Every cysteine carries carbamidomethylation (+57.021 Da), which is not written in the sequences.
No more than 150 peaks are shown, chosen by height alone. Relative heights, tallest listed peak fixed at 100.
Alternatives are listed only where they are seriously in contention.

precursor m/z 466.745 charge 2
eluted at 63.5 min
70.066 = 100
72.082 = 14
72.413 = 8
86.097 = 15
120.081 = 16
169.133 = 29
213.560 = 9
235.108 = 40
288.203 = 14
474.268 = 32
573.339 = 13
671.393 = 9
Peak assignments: y2 +LR = 288.203; y4 +GE = 474.268; y5 +V = 573.339; a2 = 235.108; imm. P = 70.066; imm. V = 72.082; imm. L/I = 86.097; imm. F = 120.081
Match: DFPVGELR
Confidence: 0.90
Modifications: none
Monoisotopic mass: 931.4763 Da

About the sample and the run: The sample was prepared from Microbacterium sp. LEw-1055. Sample conditions: strain: Viu22. Proteolysis was carried out with trypsin. Spectra from Q Exactive HF.